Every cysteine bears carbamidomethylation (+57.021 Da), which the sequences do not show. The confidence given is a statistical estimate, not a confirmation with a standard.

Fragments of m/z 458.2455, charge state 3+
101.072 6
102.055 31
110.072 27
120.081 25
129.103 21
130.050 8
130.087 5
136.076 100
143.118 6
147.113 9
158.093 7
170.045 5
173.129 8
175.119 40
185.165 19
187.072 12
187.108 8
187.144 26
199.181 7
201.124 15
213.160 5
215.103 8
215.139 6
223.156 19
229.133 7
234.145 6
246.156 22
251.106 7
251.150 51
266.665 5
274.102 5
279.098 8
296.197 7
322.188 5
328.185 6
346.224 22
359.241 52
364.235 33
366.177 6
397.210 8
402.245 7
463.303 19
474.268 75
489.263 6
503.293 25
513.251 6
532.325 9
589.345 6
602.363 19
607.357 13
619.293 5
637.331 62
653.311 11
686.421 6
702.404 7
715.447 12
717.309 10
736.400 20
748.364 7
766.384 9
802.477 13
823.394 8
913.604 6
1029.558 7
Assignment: HLIVSGEYDIAR, probability 99%
Formula: C61H97N17O19
Theoretical neutral mass: 1371.7147 Da
Matched intensity: 67%
Bonds covered: 10 of 11
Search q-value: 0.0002
Species: Trypanosoma brucei
Neutral mass: 1371.715 Da
Peak identities:
101.072 6 ?
102.055 31 imm(E)
110.072 27 imm(H)
120.081 25 ?
129.103 21 ?
130.050 8 ?
130.087 5 ?
136.076 100 imm(Y)
143.118 6 ?
147.113 9 ?
158.093 7 y1-NH3
170.045 5 ?
173.129 8 ?
175.119 40 y1
185.165 19 internal IV-CO
187.072 12 internal GE
187.108 8 internal VS
187.144 26 ?
199.181 7 ?
201.124 15 ?
213.160 5 internal IV
215.103 8 ?
215.139 6 ?
223.156 19 a2
229.133 7 y2-NH3
234.145 6 ?
246.156 22 y2
251.106 7 ?
251.150 51 b2
266.665 5 b5-H2O^2
274.102 5 internal SGE
279.098 8 internal YD
296.197 7 ?
322.188 5 ?
328.185 6 ?
346.224 22 b3-H2O
359.241 52 y3
364.235 33 b3
366.177 6 ?
397.210 8 ?
402.245 7 ?
463.303 19 b4
474.268 75 y4
489.263 6 ?
503.293 25 ?
513.251 6 ?
532.325 9 b5-H2O
589.345 6 b6-H2O
602.363 19 ?
607.357 13 b6
619.293 5 ?
637.331 62 y5
653.311 11 ?
686.421 6 ?
702.404 7 ?
715.447 12 ?
717.309 10 ?
736.400 20 b7
748.364 7 y6-H2O
766.384 9 ?
802.477 13 ?
823.394 8 y7
913.604 6 ?
1029.558 7 ?

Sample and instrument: The analysed material came from Trypanosoma brucei. The proteins were cleaved with trypsin. Spectra were acquired on Q Exactive. These are deconvoluted peaks, so an ion of higher charge, the precursor included, can appear at its 1+ m/z.